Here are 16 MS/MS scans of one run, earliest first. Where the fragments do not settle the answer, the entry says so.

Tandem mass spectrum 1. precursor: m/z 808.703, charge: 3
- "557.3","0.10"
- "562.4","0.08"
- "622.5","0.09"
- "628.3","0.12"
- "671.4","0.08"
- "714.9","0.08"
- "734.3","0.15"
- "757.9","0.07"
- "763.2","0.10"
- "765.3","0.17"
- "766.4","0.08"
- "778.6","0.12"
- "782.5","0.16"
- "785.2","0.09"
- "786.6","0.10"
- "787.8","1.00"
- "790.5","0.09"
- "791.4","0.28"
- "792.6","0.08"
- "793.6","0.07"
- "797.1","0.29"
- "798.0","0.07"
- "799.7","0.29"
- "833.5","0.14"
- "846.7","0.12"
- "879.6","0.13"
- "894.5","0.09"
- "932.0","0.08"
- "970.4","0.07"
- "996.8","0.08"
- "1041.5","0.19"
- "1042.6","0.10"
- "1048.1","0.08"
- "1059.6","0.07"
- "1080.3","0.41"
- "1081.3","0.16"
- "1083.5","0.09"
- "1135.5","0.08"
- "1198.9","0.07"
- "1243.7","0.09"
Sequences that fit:
1. HQGVM(ox)VGMGQK(cam)DSYVGDEAQSK	0.10
2. (cam)-HQGVM(ox)VGMGQKDSYVGDEAQSK	0.10
3. HQGVM(ox)VGMGQKD(cam)SYVGDEAQSK	0.05
These differ only in where the modification sits.
Labelled peaks (top candidate): y5 at 562.4 | y7 at 734.3 | y8 at 833.5 | y10 at 1083.5 | y14²⁺ at 785.2 | y20²⁺ at 1080.3 | y21³⁺ at 763.2 | b10 at 1041.5 | b12²⁺ at 671.4 | b13²⁺ at 714.9 | b17²⁺ at 932.0 | b18²⁺ at 996.8 | b14-H2O²⁺ or b14-NH3²⁺ at 787.8 | b10 13C at 1042.6

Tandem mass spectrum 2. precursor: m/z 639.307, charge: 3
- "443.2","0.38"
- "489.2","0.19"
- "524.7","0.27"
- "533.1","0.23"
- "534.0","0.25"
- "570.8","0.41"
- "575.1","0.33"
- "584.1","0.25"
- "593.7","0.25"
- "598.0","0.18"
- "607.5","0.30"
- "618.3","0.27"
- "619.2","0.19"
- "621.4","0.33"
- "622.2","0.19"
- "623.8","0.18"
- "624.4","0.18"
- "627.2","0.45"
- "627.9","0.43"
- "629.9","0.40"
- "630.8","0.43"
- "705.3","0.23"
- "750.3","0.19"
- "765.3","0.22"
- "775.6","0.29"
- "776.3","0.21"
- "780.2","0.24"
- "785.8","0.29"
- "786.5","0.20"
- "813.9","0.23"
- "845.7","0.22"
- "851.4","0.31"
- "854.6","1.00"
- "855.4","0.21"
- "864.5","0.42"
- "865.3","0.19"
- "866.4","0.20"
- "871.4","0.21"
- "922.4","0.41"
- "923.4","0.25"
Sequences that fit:
1. HAHGD(cam)QYKATDFVVDR	0.40
2. HAH(cam)GDQYKATDFVVDR	0.15
3. (cam)-HAHGDQYKATDFVVDR	0.10
These differ only in where the modification sits.
Labelled peaks (top candidate): y6 at 750.3 | y7 at 851.4 | y8 at 922.4 | y10²⁺ at 607.5 | y13²⁺ at 785.8 | y14²⁺ at 854.6 | b5 at 575.1 | b7 at 866.4 | b9²⁺ at 533.1 | b10²⁺ at 584.1 | b14²⁺ at 813.9 | b15²⁺ at 871.4 | y5-NH3 at 618.3 | y8 13C at 923.4

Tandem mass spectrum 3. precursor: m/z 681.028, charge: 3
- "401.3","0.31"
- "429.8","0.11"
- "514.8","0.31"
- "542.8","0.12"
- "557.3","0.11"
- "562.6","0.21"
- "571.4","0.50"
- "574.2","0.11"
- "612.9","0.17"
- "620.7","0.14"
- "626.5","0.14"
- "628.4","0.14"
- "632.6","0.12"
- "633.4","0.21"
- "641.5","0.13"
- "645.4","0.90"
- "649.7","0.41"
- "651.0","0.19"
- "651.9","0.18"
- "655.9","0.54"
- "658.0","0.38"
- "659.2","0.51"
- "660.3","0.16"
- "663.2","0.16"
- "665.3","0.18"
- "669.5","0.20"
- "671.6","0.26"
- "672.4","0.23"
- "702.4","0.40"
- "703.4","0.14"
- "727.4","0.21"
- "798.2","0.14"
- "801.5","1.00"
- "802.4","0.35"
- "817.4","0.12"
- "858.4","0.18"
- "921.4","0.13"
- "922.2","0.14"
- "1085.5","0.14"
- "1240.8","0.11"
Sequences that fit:
1. (cam)-AASGTKEDPNLVPSISNKR	0.30
Labelled peaks: y7 at 801.5 | y7²⁺ at 401.3 | y11²⁺ at 612.9 | y17²⁺ at 921.4 | b7 at 702.4 | b8 at 817.4 | b10²⁺ at 514.8 | b11²⁺ at 571.4 | b12 at 1240.8 | b12²⁺ at 620.7 | b13²⁺ at 669.5 | b11-H2O²⁺ at 562.6 | b7 13C at 703.4 | y7 13C at 802.4

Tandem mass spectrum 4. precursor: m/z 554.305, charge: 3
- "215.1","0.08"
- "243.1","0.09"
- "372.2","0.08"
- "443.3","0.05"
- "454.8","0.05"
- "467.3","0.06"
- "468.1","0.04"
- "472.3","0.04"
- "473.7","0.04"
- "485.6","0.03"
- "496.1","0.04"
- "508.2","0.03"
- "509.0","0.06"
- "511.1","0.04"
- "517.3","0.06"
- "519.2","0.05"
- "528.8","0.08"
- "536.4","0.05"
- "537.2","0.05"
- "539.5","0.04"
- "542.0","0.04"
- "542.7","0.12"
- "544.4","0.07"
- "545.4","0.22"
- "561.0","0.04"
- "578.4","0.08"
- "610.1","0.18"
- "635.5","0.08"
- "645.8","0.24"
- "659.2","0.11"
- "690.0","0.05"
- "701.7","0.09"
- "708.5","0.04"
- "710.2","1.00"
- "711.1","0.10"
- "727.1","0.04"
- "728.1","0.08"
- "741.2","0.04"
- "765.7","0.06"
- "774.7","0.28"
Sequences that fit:
1. IEEALGDK(cam)AVFAGRK	0.35
Labelled peaks: y5 at 578.4 | y8²⁺ at 467.3 | y11²⁺ at 610.1 | y12²⁺ at 645.8 | y13²⁺ at 710.2 | y14²⁺ at 774.7 | b2 at 243.1 | b3 at 372.2 | b4 at 443.3 | b10²⁺ at 542.7

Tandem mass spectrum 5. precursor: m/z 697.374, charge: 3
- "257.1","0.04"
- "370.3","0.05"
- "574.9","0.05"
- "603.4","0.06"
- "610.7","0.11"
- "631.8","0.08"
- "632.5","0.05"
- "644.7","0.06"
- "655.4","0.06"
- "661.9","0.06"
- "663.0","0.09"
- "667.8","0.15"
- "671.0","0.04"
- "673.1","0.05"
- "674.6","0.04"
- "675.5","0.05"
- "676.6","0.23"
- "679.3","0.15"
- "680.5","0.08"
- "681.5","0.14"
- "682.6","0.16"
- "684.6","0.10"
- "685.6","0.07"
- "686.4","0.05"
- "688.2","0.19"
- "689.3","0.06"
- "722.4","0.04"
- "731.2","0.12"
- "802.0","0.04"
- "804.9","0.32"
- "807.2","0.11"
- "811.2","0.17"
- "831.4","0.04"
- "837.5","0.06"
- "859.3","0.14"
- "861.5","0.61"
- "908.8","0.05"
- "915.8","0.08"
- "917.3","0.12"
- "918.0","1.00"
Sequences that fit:
1. (cam)-AKIIFVVGGPGSGKGTQC(cam)EK	0.20
2. AK(cam)IIFVVGGPGSGKGTQC(cam)EK	0.20
These differ only in where the modification sits.
Labelled peaks (top candidate): y6 at 722.4 | y11²⁺ at 574.9 | y12²⁺ at 603.4 | y13²⁺ at 631.8 | y14²⁺ at 681.5 | y15²⁺ at 731.2 | y16²⁺ at 804.9 | y18²⁺ at 917.3 | b2 at 257.1 | b3 at 370.3

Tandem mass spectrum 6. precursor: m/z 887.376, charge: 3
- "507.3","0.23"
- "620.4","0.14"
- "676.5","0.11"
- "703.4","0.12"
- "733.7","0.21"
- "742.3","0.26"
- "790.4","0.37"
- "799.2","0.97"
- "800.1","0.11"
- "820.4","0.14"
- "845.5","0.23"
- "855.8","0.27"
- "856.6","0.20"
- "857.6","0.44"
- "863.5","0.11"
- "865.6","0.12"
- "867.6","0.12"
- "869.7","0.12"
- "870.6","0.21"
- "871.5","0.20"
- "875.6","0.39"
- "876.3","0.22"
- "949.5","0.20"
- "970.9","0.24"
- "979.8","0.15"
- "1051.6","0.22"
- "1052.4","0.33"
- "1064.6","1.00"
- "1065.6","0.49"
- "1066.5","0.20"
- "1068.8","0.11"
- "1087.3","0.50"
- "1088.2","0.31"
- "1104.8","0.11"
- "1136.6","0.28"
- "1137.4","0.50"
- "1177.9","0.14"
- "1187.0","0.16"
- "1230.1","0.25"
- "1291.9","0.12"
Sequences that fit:
1. SC(cam)REGIC(cam)GSC(cam)AMNIN(deam)GGNTLAC(cam)TR	0.85
PTMs: carbamidomethylation on C2, carbamidomethylation on C7, carbamidomethylation on C10, deamidation on N15 and carbamidomethylation on C22; Residues whose order the peaks leave open: S1-I6, G8-N13, G16-T19, A21-R24
Labelled peaks: y4 at 507.3 | y5 at 620.4 | y9 at 949.5 | y10 at 1064.6 | y18²⁺ at 979.8 | b7 at 863.5 | b13²⁺ at 742.3 | b14²⁺ at 799.2 | b7-H2O at 845.5 | b12-H2O²⁺ at 676.5 | b6 or y6-H2O at 703.4 | y10 13C at 1065.6

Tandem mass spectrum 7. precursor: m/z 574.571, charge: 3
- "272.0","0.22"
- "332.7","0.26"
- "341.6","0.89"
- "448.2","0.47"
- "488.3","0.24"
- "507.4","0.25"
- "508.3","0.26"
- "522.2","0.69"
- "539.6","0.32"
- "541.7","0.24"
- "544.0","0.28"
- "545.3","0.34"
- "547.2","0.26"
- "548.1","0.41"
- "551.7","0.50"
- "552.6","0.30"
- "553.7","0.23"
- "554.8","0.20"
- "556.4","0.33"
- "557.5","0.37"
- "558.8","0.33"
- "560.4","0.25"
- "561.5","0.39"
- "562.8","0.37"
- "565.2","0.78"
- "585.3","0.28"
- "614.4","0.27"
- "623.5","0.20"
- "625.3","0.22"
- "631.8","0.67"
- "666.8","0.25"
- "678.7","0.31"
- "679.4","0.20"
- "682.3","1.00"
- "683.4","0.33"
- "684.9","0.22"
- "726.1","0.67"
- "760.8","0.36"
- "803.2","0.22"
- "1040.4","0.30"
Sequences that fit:
1. C(pyrocam)KGMC(cam)SGFEPHSWR	0.75
Labelled peaks: y3 at 448.2 | y4 at 585.3 | y5 at 682.3 | y8²⁺ at 508.3 | y9²⁺ at 551.7 | y10²⁺ at 631.8 | y12²⁺ at 726.1 | b2 at 272.0 | b9 at 1040.4 | b10-H2O²⁺ at 560.4 | y5 13C at 683.4

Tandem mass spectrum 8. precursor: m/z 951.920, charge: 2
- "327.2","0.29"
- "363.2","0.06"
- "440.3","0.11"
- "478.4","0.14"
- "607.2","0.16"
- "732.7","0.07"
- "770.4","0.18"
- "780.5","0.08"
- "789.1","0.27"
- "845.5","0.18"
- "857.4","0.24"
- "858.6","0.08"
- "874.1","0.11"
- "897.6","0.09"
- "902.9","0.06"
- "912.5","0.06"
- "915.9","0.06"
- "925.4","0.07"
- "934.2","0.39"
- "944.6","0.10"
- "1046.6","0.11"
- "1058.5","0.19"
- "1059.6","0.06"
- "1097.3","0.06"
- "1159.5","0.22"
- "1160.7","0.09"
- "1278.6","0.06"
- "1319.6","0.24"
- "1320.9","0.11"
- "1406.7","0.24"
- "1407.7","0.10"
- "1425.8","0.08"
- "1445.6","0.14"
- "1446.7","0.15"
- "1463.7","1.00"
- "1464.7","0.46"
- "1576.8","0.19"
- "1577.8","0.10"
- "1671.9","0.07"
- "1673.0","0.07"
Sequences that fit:
1. (cam)-VGLIGSC(cam)TNSSYEDMGR	0.65
Labelled peaks: y3 at 363.2 | y4 at 478.4 | y5 at 607.2 | y6 at 770.4 | y7 at 857.4 | y8 at 944.6 | y9 at 1058.5 | y10 at 1159.5 | y11 at 1319.6 | y12 at 1406.7 | y13 at 1463.7 | y13²⁺ at 732.7 | y14 at 1576.8 | y14²⁺ at 789.1 | y16²⁺ at 874.1 | b3 at 327.2 | b4 at 440.3 | b10 at 1046.6 | b13 at 1425.8 | y13-H2O at 1445.6 | y13-NH3 at 1446.7 | b12-H2O at 1278.6 | b8 or y15²⁺ at 845.5 | y7 13C at 858.6 | y9 13C at 1059.6 | y10 13C at 1160.7 | y13 13C at 1464.7 | y14 13C at 1577.8

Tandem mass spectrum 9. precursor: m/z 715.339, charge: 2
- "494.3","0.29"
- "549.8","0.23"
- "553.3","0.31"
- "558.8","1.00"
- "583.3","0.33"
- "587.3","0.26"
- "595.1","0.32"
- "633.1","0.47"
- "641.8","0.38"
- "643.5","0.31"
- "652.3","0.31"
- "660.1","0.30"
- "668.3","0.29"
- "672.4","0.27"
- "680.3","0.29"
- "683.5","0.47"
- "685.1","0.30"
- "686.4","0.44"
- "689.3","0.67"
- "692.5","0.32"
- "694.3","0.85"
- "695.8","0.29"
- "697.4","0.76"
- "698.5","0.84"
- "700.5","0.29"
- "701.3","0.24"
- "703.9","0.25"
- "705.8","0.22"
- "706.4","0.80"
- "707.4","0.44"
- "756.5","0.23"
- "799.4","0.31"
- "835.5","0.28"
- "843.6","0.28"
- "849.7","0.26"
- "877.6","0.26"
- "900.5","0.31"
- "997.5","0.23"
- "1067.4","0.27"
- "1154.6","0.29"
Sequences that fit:
1. VVDLM(cam)AYM(ox)ASKE	0.30
2. (cam)-VVDLMAYM(ox)ASKE	0.15
These differ only in where the modification sits.
Labelled peaks (top candidate): y9²⁺ at 558.8 | b6 at 686.4 | b9 at 1067.4 | b10 at 1154.6 | b11²⁺ at 641.8 | b6-H2O at 668.3 | a5 at 587.3 | prec-H2O²⁺ at 706.4

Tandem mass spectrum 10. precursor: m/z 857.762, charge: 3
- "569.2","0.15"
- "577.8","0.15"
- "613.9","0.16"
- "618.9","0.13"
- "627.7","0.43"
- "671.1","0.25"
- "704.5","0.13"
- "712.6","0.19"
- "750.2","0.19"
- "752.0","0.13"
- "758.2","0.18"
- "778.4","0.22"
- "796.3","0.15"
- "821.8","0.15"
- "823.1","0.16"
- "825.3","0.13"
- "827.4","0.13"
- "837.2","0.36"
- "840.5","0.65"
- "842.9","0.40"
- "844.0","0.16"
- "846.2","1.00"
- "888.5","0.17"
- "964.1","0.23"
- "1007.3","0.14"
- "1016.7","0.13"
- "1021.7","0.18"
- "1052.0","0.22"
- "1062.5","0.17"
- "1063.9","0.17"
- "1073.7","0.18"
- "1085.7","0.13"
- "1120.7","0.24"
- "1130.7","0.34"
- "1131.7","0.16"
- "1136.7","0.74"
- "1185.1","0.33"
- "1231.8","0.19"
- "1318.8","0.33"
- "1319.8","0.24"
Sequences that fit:
1. WNTEDKVSH(cam)VSTGGGASLELLEGK	0.10
2. (cam)-WNTEDKVSHVSTGGGASLELLEGK	0.10
3. WNTEDK(cam)VSHVSTGGGASLELLEGK	0.10
4. WNTED(cam)KVSHVSTGGGASLELLEGK	0.05
These differ only in where the modification sits.
Labelled peaks (top candidate): y8 at 888.5 | y10 at 1016.7 | y11 at 1073.7 | y12 at 1130.7 | y13 at 1231.8 | y14 at 1318.8 | y21²⁺ at 1085.7 | b9²⁺ at 577.8 | b10²⁺ at 627.7 | b11²⁺ at 671.1 | b13²⁺ at 750.2 | b14²⁺ at 778.4 | b19²⁺ at 1007.3 | b20²⁺ at 1063.9 | b12-H2O²⁺ at 712.6 | y12 13C at 1131.7 | y14 13C at 1319.8

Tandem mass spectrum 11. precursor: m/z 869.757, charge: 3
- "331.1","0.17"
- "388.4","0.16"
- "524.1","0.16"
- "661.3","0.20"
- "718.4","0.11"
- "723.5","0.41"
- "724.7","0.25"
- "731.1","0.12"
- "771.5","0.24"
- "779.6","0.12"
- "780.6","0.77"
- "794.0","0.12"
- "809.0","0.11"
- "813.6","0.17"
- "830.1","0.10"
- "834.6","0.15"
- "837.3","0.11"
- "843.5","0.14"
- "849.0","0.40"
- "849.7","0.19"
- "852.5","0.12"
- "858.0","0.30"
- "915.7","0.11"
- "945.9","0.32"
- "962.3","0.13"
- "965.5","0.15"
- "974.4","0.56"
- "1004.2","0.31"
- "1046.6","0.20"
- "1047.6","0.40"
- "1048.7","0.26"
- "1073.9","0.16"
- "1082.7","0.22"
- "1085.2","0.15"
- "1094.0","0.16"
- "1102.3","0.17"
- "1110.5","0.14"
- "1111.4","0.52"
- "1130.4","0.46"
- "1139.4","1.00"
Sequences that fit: no reliable match

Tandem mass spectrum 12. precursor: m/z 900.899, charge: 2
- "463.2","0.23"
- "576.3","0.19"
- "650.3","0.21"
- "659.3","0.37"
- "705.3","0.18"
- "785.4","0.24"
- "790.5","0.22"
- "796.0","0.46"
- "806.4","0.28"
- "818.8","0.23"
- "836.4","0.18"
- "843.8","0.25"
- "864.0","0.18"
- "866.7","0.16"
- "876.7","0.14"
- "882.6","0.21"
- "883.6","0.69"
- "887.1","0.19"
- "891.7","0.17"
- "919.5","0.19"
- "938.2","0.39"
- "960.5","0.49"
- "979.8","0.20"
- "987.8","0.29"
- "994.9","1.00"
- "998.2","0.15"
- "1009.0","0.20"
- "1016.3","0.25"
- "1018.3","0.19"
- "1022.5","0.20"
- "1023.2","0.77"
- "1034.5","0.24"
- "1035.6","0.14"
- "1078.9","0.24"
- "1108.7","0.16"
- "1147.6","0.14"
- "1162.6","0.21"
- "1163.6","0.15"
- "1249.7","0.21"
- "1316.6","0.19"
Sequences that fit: unassigned

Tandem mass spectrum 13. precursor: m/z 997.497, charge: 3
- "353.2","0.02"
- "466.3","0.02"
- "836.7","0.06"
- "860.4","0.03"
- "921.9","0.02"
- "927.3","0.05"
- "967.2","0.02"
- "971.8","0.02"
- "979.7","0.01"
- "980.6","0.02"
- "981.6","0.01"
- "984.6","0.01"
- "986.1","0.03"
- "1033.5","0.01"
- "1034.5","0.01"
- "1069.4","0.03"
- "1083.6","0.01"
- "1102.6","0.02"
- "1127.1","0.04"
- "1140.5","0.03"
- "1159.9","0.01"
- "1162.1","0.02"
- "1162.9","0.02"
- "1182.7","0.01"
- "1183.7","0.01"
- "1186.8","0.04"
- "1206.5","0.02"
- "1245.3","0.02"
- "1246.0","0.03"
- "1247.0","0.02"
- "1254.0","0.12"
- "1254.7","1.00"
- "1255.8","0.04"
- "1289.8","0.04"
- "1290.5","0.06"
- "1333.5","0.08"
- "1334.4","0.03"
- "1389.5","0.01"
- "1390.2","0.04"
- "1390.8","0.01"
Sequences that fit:
1. VIISAPSADAPMFVM(cam)GVNHEKYDNSLK	0.05
2. VIISAPSADAPMFVMGVNH(cam)EKYDNSLK	0.05
3. VIISAPSADAPMFVMGVNHEK(cam)YDNSLK	0.05
4. VIISAPSADAPM(cam)FVMGVNHEKYDNSLK	0.05
These differ only in where the modification sits.
Labelled peaks (top candidate): y18²⁺ at 1069.4 | y22²⁺ at 1254.0 | y23²⁺ at 1289.8 | y23³⁺ at 860.4 | y24²⁺ at 1333.5 | y25²⁺ at 1390.2

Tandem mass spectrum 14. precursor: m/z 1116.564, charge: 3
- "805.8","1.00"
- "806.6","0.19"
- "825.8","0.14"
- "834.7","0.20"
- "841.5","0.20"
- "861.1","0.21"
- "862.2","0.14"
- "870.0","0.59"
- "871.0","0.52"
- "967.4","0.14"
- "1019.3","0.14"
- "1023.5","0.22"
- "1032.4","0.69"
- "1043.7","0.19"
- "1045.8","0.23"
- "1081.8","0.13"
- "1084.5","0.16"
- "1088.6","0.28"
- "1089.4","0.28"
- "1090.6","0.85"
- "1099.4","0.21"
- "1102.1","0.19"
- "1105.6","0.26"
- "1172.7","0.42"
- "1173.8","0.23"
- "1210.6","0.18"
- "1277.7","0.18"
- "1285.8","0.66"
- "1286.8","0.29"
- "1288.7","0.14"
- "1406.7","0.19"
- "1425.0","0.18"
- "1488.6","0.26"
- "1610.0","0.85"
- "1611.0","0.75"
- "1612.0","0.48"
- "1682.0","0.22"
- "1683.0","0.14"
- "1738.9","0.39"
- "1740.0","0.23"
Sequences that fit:
1. (cam)-AKYGKDATNVGDEGGFAPNILENNEALELLK	0.10
2. AKYGK(cam)DATNVGDEGGFAPNILENNEALELLK	0.05
3. AK(cam)YGKDATNVGDEGGFAPNILENNEALELLK	0.05
4. AKYGKD(cam)ATNVGDEGGFAPNILENNEALELLK	0.05
These differ only in where the modification sits.
Labelled peaks (top candidate): y9 at 1043.7 | y10 at 1172.7 | y11 at 1285.8 | y14 at 1610.0 | y14²⁺ at 805.8 | b10 at 1105.6 | b12 at 1277.7 | b13 at 1406.7 | b16²⁺ at 834.7 | b17 at 1738.9 | b17²⁺ at 870.0 | b20²⁺ at 1032.4 | b28²⁺ at 1488.6 | b17-H2O²⁺ at 861.1 | b21²⁺ or b10-NH3 at 1088.6 | y10 13C at 1173.8 | y11 13C at 1286.8 | y14 13C at 1611.0 | b17 13C at 1740.0

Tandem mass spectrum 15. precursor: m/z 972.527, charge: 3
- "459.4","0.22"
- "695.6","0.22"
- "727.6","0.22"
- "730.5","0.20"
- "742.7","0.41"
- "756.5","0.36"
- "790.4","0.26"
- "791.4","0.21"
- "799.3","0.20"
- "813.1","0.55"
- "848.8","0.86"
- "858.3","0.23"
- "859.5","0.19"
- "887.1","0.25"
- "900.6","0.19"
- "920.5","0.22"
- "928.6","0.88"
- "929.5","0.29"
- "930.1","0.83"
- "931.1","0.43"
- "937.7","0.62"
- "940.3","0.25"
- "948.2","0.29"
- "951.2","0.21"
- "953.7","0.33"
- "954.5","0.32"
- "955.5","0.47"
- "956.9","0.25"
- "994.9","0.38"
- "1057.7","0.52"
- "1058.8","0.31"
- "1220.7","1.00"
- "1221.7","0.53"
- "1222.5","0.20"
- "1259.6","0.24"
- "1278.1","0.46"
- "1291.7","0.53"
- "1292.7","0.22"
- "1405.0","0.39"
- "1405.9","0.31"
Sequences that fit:
1. VIADNVKDWSK(cam)VVLAYEPVWAIGTGK	0.15
2. VIADNVK(cam)DWSKVVLAYEPVWAIGTGK	0.10
3. VIADNVKD(cam)WSKVVLAYEPVWAIGTGK	0.05
4. (cam)-VIADNVKDWSKVVLAYEPVWAIGTGK	0.05
These differ only in where the modification sits.
Labelled peaks (top candidate): y9 at 928.6 | y10 at 1057.7 | y11 at 1220.7 | y12 at 1291.7 | y22²⁺ at 1259.6 | b13²⁺ at 756.5 | b14²⁺ at 813.1 | b15²⁺ at 848.8 | b16²⁺ at 930.1 | b17²⁺ at 994.9 | b22²⁺ at 1278.1 | y9 13C at 929.5 | y10 13C at 1058.8 | y11 13C at 1221.7 | y12 13C at 1292.7

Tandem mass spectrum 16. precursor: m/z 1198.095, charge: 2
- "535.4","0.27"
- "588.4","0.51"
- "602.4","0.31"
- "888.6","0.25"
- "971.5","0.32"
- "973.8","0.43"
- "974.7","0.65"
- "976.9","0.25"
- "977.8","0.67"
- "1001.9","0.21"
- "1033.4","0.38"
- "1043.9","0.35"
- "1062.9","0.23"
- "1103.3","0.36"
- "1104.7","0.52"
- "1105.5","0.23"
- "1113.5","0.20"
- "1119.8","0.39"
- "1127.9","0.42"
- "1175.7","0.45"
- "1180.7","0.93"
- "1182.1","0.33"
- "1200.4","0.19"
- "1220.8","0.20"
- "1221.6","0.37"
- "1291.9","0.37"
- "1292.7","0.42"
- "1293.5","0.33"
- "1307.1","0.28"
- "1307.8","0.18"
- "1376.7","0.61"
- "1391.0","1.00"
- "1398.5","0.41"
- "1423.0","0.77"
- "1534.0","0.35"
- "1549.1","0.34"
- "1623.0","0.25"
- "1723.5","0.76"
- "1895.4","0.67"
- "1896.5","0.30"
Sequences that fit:
1. (cam)-VAMQDATAQMAMLQFISSGLPK	0.30
2. VAM(cam)QDATAQMAMLQFISSGLPK	0.05
These differ only in where the modification sits.
Labelled peaks (top candidate): y6 at 588.4 | y9 at 976.9 | y11 at 1220.8 | y12 at 1291.9 | y13 at 1423.0 | b5 at 602.4 | b9 at 973.8 | b10 at 1104.7 | b11 at 1175.7 | y17-H2O²⁺ at 888.6 | b10 13C at 1105.5

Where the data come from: Sample organism: Mus musculus. Sample details: strain: C57BL/6J; material: soleus muscle; treatment: hypergravity. For digestion, trypsin was used. MS/MS acquired on LTQ Orbitrap Elite. Fragment tolerance: 0.5 m/z.